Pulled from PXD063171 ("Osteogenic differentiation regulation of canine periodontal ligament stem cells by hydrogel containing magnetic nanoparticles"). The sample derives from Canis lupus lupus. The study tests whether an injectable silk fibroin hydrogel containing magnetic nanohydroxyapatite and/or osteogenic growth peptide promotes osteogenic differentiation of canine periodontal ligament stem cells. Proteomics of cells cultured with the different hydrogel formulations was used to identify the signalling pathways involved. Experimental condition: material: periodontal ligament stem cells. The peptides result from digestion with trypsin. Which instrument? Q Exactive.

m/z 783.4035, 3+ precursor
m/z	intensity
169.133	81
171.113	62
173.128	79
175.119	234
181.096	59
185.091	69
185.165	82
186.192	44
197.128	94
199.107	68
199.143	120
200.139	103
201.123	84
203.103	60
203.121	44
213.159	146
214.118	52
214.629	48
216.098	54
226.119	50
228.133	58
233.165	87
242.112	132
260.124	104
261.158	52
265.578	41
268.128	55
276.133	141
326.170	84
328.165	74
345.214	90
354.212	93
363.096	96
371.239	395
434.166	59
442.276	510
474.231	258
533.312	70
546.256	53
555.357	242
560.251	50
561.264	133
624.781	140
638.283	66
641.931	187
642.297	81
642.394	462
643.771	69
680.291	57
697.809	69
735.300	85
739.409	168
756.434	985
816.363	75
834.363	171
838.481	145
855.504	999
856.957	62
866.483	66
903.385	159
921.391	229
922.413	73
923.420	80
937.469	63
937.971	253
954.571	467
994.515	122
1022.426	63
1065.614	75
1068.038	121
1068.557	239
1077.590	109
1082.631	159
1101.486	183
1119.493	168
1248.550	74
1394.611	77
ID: TTGIC[Carbamidomethyl]SDVSPTFQVVNSIAPVR, secure
Modifications: carbamidomethylation on C5; Formula: C101H166N28O34S; Precursor mass error: +1.9 ppm; Matched intensity: 72%; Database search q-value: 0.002
Fragment assignments: y1 at 175.12, y3 at 371.24, y4 at 442.28, y5 at 555.36, y6 at 642.39, y7 at 756.43, y8 at 855.50, y9 at 954.57, y10 at 1082.63, b2 at 203.10, b3 at 260.12, b7 at 735.30, b8 at 834.36, b9 at 921.39, b11 at 1119.49, b13 at 1394.61, y3-NH3 at 354.21, y7-NH3 at 739.41, y8-NH3 at 838.48, y10-NH3 at 1065.61, y10-NH3(2+) at 533.31, b2-H2O at 185.09, b3-H2O at 242.11, b8-H2O at 816.36, b9-H2O at 903.39, b11-H2O at 1101.49, b12-H2O at 1248.55, int. PV-CO at 169.13, int. GI at 171.11, int. SI-CO at 173.13, int. PT-H2O at 181.10, int. PV at 197.13, int. PT at 199.11, int. VV at 199.14, int. QV-CO at 200.14, int. SI at 201.12, int. VN at 214.12, int. QV at 228.13, int. FQ at 276.13, int. C[Carbamidomethyl]SD at 363.10, int. PTFQ at 474.23